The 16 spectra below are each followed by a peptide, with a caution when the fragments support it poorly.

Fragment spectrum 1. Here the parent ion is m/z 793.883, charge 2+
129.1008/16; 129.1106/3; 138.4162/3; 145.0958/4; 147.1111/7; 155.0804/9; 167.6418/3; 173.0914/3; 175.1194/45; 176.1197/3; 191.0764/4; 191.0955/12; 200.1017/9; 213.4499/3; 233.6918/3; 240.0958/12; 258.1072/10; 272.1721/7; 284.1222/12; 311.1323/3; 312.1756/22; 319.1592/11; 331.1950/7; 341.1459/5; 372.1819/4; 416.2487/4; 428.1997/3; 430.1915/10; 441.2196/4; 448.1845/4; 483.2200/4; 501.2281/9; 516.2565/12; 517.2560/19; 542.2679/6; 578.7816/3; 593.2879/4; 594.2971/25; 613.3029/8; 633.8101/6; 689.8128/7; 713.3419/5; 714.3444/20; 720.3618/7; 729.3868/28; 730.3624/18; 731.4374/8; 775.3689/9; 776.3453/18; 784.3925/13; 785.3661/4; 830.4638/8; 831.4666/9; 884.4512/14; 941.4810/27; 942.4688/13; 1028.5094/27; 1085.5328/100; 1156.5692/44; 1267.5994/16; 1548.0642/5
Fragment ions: no ion series assigned
Interpretation: unknown

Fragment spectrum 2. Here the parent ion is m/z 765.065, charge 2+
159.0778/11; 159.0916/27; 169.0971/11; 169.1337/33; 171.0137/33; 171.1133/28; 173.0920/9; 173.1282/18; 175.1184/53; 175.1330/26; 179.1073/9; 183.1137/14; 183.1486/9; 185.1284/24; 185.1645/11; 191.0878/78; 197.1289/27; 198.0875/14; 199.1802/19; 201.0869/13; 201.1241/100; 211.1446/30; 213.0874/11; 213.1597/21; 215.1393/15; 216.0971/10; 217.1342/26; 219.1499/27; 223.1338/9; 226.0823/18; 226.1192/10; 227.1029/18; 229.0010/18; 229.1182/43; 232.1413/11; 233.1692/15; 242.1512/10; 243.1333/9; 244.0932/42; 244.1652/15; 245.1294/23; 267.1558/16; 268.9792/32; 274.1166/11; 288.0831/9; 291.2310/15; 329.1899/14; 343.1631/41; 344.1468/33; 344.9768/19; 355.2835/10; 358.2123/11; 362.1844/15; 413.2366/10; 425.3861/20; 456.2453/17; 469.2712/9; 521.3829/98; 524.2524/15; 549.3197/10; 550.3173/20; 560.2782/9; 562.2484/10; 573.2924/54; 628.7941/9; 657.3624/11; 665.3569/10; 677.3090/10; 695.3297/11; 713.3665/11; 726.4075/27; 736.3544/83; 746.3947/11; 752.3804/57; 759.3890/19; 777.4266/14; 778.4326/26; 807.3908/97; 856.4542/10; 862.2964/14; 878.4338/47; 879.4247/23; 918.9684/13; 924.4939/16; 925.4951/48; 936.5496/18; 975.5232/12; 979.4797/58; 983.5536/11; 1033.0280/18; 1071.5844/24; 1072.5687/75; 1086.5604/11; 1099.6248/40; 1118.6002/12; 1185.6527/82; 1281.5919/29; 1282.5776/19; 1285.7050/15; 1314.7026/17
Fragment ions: no ion series assigned
Interpretation: unknown

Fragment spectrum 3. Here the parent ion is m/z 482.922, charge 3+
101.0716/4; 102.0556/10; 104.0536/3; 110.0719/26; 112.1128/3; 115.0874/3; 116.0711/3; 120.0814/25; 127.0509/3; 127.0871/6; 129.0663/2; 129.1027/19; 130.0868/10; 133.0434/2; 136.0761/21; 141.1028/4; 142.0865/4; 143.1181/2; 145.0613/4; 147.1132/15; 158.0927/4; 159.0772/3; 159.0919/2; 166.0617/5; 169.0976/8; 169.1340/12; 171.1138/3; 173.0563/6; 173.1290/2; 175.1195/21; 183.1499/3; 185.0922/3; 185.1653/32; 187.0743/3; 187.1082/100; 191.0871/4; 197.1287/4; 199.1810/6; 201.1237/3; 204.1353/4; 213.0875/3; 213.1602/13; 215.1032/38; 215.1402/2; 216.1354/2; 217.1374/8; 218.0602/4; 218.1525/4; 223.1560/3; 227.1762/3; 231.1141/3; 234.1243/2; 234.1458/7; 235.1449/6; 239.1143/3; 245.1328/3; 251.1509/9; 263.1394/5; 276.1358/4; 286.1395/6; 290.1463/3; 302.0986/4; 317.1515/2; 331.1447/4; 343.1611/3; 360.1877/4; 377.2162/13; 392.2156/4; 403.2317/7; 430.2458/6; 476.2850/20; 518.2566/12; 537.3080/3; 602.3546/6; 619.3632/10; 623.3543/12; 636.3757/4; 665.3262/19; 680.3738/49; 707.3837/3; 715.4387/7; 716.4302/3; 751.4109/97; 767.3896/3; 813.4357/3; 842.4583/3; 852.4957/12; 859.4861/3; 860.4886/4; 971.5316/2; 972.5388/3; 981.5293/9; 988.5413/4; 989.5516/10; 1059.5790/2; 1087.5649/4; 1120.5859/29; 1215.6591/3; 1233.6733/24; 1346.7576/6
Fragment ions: no ion series assigned
Interpretation: unidentified

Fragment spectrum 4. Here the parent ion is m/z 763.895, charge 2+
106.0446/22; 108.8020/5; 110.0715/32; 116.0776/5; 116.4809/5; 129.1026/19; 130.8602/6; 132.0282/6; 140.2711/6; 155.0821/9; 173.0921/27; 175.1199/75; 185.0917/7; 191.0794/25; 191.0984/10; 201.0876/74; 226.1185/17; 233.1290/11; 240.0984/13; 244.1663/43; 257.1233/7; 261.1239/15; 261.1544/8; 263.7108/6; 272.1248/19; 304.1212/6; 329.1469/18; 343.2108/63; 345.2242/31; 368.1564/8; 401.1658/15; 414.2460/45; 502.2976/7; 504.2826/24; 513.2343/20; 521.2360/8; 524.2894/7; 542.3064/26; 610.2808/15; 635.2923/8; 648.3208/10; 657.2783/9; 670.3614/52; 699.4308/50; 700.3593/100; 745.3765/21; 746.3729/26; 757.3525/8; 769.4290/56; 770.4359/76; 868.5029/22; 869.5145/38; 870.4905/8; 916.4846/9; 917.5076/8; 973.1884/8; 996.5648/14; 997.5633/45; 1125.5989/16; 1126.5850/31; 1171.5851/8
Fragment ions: no ion series assigned
Interpretation: no peptide assigned

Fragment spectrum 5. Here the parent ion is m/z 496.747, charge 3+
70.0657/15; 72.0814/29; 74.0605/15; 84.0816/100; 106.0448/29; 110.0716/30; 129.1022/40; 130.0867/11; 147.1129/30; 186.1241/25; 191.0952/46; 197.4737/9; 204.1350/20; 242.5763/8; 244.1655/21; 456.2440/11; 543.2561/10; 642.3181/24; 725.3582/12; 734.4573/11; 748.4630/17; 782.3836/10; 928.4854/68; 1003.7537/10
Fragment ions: no ion series assigned
Interpretation: no peptide assigned

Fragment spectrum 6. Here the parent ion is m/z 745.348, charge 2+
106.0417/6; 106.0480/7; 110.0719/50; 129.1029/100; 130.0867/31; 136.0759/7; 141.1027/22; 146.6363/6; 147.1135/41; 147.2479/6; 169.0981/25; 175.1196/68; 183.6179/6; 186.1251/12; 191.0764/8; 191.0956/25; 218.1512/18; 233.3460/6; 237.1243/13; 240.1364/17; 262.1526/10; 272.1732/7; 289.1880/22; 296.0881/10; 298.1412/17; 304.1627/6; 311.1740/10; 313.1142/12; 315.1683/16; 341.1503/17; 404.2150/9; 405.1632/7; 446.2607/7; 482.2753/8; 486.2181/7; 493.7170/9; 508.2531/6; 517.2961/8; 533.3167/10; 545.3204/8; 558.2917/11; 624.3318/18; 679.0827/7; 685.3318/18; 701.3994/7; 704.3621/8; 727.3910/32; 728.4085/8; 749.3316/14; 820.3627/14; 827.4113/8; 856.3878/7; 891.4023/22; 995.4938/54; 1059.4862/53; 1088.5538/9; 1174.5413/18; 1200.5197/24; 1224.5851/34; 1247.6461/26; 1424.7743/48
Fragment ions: no ion series assigned
Interpretation: no peptide assigned

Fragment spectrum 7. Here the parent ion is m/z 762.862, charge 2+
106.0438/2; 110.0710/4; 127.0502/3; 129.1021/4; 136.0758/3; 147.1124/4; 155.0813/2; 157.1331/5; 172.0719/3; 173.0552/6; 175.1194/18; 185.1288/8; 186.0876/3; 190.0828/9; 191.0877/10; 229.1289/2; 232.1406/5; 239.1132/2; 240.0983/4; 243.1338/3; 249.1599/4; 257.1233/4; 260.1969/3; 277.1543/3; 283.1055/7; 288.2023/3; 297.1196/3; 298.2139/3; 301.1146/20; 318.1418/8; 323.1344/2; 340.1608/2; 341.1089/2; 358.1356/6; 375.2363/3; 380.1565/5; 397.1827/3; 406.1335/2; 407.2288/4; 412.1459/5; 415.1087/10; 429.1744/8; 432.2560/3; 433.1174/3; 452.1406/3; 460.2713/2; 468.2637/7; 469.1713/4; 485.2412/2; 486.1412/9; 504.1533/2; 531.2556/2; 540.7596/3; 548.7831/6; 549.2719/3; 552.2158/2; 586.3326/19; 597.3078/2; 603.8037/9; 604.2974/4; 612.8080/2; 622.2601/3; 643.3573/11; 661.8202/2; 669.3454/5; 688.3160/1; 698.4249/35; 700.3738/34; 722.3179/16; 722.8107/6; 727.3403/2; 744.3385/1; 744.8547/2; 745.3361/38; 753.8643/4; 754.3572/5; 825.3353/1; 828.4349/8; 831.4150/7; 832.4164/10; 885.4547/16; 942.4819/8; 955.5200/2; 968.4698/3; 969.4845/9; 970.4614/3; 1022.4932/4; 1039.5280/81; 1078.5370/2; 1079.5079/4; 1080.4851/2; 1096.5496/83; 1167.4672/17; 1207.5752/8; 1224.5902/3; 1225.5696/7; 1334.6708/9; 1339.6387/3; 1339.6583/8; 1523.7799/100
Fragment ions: no ion series assigned
Interpretation: unidentified

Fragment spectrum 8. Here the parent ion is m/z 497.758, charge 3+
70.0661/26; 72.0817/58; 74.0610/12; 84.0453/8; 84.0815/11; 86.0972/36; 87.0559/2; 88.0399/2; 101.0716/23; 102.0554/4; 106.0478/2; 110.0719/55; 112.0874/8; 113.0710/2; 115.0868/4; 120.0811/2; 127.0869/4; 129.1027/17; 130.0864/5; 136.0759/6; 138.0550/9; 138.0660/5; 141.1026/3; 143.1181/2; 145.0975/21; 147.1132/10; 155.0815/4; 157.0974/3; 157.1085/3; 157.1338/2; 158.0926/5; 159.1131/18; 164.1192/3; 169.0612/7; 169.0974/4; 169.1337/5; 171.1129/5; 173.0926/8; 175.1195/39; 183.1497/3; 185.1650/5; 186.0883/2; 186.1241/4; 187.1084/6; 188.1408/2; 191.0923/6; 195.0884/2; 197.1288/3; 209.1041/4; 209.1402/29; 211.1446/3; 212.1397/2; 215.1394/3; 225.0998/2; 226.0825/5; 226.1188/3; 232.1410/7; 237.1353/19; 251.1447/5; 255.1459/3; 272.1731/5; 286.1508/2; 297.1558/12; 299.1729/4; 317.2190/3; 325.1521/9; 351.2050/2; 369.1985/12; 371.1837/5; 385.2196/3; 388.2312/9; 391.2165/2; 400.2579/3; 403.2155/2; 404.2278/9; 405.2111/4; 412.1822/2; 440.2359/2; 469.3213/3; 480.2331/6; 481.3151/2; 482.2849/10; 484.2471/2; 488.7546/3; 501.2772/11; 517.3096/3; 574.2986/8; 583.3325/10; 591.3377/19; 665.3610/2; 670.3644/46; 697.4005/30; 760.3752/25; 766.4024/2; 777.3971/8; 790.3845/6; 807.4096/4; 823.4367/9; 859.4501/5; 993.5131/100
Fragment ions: no ion series assigned
Interpretation: unidentified

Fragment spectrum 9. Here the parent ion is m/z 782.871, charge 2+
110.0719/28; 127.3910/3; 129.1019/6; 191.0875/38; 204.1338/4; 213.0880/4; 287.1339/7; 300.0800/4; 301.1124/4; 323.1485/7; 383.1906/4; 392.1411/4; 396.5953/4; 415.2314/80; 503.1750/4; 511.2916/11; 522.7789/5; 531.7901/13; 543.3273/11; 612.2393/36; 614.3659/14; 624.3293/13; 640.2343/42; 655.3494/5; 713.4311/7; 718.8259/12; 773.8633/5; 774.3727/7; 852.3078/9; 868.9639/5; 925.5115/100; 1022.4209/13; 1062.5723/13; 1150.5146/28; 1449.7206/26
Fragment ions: no ion series assigned
Interpretation: unassigned

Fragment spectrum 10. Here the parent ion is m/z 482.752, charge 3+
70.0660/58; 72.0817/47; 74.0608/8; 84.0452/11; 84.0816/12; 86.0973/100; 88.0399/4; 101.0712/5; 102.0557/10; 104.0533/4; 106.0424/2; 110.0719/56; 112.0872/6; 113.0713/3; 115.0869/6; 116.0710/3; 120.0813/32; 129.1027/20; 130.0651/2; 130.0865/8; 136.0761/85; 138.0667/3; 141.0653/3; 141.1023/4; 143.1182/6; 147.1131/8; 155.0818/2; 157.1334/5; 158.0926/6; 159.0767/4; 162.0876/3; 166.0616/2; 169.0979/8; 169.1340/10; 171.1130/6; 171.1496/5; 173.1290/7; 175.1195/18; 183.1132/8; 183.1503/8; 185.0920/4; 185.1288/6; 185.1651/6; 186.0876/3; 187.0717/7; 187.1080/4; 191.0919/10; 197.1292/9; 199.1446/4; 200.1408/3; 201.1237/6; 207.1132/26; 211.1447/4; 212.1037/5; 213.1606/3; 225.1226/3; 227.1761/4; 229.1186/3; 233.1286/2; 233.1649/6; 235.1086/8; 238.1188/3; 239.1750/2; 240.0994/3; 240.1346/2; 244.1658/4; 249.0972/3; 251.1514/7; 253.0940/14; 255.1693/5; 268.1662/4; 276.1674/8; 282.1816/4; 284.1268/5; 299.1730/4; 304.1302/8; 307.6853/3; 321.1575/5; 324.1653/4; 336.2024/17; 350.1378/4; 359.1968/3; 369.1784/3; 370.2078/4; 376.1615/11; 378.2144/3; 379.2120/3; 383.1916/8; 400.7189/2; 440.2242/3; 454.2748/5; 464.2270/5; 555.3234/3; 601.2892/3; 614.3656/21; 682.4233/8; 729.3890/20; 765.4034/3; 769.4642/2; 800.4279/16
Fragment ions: no ion series assigned
Interpretation: no peptide assigned

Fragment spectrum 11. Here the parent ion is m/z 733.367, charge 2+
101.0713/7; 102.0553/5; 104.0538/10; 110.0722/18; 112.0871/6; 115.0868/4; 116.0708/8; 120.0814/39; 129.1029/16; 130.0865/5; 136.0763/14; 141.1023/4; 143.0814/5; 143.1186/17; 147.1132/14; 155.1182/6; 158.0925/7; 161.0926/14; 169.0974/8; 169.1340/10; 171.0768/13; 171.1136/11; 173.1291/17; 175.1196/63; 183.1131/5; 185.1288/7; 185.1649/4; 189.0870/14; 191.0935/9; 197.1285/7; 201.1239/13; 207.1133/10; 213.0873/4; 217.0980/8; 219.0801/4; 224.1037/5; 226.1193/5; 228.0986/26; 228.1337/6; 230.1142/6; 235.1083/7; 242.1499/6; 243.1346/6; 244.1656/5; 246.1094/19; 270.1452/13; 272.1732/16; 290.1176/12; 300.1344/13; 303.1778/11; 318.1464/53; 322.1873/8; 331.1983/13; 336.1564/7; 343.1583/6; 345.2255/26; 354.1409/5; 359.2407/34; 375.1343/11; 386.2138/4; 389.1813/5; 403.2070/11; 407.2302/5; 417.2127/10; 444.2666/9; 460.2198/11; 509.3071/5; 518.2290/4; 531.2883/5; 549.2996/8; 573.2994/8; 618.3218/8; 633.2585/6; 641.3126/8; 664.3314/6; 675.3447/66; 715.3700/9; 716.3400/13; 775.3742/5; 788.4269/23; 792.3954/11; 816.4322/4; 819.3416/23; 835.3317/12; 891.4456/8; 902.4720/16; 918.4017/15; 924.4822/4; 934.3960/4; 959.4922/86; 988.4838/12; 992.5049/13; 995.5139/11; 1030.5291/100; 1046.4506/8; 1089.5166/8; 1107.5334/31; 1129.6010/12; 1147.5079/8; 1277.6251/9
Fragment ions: no ion series assigned
Interpretation: none found

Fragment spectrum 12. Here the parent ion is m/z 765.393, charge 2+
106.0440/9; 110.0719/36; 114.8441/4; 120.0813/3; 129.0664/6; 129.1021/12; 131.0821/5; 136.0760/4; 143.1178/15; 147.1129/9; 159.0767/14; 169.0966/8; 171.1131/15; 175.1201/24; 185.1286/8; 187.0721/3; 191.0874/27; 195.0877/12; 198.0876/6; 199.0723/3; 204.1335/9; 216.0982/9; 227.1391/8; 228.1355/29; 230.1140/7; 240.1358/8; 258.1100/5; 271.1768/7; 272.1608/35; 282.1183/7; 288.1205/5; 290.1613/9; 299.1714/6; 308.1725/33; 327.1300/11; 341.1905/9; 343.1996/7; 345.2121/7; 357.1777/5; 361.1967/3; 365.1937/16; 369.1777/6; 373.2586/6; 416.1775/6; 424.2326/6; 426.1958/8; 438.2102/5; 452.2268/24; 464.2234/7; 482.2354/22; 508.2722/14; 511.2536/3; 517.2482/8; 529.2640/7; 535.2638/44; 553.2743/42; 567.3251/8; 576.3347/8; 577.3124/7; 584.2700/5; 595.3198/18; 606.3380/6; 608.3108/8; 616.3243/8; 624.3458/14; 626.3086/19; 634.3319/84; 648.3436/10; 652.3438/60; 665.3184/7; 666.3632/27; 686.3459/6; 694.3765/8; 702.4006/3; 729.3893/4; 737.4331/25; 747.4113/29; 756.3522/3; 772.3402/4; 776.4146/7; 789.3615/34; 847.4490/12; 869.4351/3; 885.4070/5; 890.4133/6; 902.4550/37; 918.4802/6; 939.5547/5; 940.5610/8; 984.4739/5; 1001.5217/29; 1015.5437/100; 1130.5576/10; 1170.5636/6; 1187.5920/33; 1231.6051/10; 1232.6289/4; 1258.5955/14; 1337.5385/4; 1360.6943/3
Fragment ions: 902.4550 = y8, 110.0719 = Imm-H, 272.1608 = b3, 789.3615 = y7, 1187.5920 = y11, 1001.5217 = y9, 626.3086 = y6, 159.0767 = b2, 1258.5955 = y12, 129.1021 = y1-18, 1130.5576 = y10, 341.1905 = y3, 204.1335 = y2, 147.1129 = y1, 343.1996 = b4, 529.2640 = b6, 1170.5636 = y11-17, 686.3459 = y13^2, 984.4739 = y9-17, 438.2102 = y4-17, 357.1777 = internal AGEV, 885.4070 = y8-17, 131.0821 = a2, 258.1100 = internal AGE, 136.0760 = Imm-Y, 772.3402 = y7-17, 511.2536 = b6-18
Interpretation: SALAGEVIYGNNHGK
ID confidence: 0.98
Bonds covered: 11 of 14
Order not fixed by the main ion series: S1-A2, G10-N12

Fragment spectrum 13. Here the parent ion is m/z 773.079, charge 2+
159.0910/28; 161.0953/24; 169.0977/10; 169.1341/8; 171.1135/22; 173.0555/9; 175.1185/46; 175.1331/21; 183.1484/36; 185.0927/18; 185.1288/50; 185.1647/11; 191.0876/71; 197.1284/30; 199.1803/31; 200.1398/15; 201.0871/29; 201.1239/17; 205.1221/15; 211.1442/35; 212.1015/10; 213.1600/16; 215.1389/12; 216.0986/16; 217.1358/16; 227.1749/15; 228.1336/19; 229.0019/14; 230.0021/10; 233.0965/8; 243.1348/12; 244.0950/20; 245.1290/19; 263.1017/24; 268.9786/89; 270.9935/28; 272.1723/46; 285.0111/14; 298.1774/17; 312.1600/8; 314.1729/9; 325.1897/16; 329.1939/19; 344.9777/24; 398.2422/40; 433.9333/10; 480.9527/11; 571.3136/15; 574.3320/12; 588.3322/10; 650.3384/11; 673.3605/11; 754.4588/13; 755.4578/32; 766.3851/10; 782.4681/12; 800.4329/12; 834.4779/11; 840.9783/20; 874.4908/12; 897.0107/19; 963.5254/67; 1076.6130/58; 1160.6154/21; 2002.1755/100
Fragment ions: no ion series assigned
Interpretation: no peptide assigned

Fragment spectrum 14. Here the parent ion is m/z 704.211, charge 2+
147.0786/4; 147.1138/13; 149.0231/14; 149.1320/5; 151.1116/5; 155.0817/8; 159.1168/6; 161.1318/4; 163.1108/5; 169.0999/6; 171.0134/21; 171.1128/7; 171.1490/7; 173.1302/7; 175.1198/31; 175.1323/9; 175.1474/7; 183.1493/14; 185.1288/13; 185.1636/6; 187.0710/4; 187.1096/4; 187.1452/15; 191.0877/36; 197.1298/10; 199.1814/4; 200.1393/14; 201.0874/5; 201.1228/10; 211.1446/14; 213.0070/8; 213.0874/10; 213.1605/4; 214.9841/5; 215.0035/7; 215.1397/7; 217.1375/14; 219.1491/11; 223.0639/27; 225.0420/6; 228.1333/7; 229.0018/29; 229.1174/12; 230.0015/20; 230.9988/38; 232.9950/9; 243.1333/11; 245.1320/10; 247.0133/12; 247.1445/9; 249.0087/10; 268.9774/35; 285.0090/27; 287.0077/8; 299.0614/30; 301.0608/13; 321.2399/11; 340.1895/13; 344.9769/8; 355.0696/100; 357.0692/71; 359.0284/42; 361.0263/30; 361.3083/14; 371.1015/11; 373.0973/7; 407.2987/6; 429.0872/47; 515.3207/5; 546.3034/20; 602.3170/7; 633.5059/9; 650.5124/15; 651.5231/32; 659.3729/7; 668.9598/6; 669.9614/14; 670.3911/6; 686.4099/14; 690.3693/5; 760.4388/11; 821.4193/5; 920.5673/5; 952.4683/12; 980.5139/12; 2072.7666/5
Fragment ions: no ion series assigned
Interpretation: unknown

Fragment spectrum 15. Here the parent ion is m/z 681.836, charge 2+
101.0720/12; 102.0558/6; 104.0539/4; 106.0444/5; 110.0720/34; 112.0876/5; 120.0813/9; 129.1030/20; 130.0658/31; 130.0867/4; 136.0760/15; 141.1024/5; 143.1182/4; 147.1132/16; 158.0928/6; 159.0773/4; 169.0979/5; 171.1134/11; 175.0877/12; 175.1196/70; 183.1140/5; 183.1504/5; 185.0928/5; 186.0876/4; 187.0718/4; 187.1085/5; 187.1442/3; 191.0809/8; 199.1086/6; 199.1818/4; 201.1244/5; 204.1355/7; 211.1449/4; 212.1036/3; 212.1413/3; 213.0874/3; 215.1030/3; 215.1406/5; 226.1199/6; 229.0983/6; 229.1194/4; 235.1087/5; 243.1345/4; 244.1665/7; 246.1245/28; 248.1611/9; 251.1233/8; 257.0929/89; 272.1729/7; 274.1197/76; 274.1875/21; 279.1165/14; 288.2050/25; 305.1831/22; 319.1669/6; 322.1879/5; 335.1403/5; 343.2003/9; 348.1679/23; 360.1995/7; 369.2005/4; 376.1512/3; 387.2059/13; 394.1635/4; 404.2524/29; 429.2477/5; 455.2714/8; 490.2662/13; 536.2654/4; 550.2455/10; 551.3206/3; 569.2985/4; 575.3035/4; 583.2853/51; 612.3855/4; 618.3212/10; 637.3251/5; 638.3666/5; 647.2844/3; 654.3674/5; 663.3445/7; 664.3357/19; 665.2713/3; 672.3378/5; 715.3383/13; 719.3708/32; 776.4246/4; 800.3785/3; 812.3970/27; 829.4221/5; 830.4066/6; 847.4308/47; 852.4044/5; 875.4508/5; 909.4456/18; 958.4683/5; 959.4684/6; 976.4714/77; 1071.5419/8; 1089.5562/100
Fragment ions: no ion series assigned
Interpretation: unassigned

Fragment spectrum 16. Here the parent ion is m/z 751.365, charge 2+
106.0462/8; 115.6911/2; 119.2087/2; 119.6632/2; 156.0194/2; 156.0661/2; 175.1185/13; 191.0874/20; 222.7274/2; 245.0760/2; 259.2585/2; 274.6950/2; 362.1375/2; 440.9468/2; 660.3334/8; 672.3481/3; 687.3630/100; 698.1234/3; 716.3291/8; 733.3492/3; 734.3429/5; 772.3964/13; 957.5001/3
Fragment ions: no ion series assigned
Interpretation: no peptide assigned

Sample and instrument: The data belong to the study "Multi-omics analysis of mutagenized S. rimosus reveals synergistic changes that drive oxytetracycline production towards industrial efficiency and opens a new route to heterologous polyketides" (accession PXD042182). The material is from Streptomyces rimosus subsp. rimosus. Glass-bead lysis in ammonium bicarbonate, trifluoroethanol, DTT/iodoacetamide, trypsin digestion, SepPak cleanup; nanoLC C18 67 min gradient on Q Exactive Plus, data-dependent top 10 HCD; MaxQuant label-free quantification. Cleaved with trypsin. Peaks come from MaxQuant's processed lists, in which most multiply charged fragments are given as 1+.